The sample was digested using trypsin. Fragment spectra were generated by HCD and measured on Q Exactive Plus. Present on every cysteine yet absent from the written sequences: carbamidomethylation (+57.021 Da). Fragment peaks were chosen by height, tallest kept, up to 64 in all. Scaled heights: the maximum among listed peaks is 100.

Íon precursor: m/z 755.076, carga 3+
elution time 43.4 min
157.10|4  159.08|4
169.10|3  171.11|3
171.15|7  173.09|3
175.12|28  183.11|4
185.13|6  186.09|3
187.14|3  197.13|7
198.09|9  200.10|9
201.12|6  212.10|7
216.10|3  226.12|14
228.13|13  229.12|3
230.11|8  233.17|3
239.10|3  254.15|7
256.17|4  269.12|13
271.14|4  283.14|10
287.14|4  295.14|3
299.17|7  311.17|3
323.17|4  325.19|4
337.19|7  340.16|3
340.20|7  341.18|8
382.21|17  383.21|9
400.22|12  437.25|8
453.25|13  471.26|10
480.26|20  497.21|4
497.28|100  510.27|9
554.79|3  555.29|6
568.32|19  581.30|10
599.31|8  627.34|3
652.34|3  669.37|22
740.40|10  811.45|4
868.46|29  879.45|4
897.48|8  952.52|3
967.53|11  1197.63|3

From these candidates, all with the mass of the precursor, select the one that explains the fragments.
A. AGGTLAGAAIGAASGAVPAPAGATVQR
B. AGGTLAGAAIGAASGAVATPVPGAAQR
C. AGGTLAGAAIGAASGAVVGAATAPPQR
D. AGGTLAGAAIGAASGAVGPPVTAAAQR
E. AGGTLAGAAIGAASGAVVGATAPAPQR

C
Count the b and y ions that match: 9 for A, 9 for B, 14 for C, 9 for D and 12 for E.

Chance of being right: 99%
Peak identities: 157.10: int. VG; 159.08: int. GT; 169.10: int. AP; 171.11: int. IG; 173.09: int. AT; 175.12: y1; 185.13: int. LA; 186.09: b3; 198.09: int. GGT-H2O; 200.10: int. AGA; 212.10: int. AAS-H2O; 216.10: int. GGT; 226.12: int. PQ; 228.13: int. GAV; 230.11: int. AAS; 256.17: int. AAI; 269.12: b4-H2O; 271.14: int. AGAA; 287.14: b4; 299.17: int. VGAA; 323.17: int. PPQ; 341.18: int. ATAP; 382.21: b5-H2O; 383.21: y3-NH3; 400.22: b5; 453.25: b6-H2O; 471.26: b6; 480.26: y4-NH3; 497.28: y4; 510.27: b7-H2O; 568.32: y5; 581.30: b8-H2O; 599.31: b8; 652.34: b9-H2O; 669.37: y6; 740.40: y7; 811.45: y8; 868.46: y9; 967.53: y10; 1197.63: b16